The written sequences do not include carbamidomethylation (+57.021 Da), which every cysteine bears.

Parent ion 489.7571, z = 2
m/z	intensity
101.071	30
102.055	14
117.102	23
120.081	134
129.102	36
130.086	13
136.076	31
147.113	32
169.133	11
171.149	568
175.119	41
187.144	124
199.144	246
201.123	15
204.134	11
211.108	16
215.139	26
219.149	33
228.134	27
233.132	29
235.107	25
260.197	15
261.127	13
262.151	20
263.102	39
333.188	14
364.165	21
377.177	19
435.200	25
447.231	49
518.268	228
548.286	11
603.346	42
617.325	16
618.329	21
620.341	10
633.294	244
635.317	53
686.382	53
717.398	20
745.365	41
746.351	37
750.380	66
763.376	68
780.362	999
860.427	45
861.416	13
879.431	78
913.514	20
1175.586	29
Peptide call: VVFDANTGR [fairly confident, 90%]
Mods: none
Molecular formula: C42H67N13O14
Theoretical neutral mass: 977.4930 Da
Matched intensity: 71%
Backbone bonds with an ion: 7 of 8
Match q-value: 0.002
Observed mass: 977.500 Da
Residues the ladder does not order: T7-G8
Matched peaks: imm(F) 120.081 | a2 171.149 | y1 175.119 | b2 199.144 | int. FD-CO 235.107 | int. FD 263.102 | y3 333.188 | y4 447.231 | y5 518.268 | y6 633.294 | y7 780.362 | y8-H2O 861.416 | y8 879.431
Likely also present: TLQSLACGK/2 at m/z 489.26, with y1 147.113 | y2 204.134 | b2 215.139 | y3 364.165 | y4 435.200 | y5 548.286 | y6 635.317 | y7 763.376

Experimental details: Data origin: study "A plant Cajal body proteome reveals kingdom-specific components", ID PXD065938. Sampled organism(s): Nicotiana benthamiana. Sample details: material: leaf nuclear fractions and isolated Cajal bodies; extract: fluorescence-activated sorted nuclei and particles, crosslink reversed; method: label-free, Orbitrap Exploris 480, top20 HCD; pooled peak list. Cleaved with trypsin. Processing: isotope clusters collapsed and converted to charge 1; other peaks left as measured.